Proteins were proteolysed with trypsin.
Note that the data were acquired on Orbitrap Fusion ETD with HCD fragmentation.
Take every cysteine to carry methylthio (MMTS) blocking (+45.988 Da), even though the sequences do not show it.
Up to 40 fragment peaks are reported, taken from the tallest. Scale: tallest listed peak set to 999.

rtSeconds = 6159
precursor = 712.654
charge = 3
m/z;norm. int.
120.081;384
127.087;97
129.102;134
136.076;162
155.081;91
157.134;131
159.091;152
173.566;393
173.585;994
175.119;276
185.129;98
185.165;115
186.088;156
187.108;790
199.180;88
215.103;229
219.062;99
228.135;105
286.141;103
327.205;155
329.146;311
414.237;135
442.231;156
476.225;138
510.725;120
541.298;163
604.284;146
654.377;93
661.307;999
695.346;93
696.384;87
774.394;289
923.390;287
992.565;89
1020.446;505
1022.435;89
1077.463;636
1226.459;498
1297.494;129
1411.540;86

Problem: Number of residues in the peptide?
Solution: Residues: 20.

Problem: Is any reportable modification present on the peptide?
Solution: No reportable modification.

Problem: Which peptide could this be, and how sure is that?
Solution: DVGGIVLANACGPCIGQWDR
Confidence: high

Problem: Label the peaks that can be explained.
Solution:
175.119 → y1 +R
476.225 → y3 +WD
604.284 → y4 +Q
661.307 → y5 +G
774.394 → y6 +I
923.390 → y7 +C
1020.446 → y8 +P
510.725 → y8++
1077.463 → y9 +G
1226.459 → y10 +C
1297.494 → y11 +A
1411.540 → y12 +N
215.103 → b2 +DV
329.146 → b4 +GG
442.231 → b5 +I
541.298 → b6 +V
654.377 → b7 +L
187.108 → a2
414.237 → a5
127.087 → int GP-CO
155.081 → int GP
157.134 → int LA-CO
185.129 → int LA
186.088 → int AN
228.135 → int GGI
327.205 → int VGGI
159.091 → immonium W

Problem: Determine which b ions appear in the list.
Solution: b2, b4, b5, b6 and b7.

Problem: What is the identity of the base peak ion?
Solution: Identity of m/z 661.307: y5 - the last 5 residues (GQWDR), charge 1+.

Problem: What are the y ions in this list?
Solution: y1, y3, y4, y5, y6, y7, y8, y9, y10, y11 and y12.

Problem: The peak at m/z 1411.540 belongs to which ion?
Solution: The signal at m/z 1411.540 is annotated y12: the last 12 residues (NACGPCIGQWDR), charge 1+.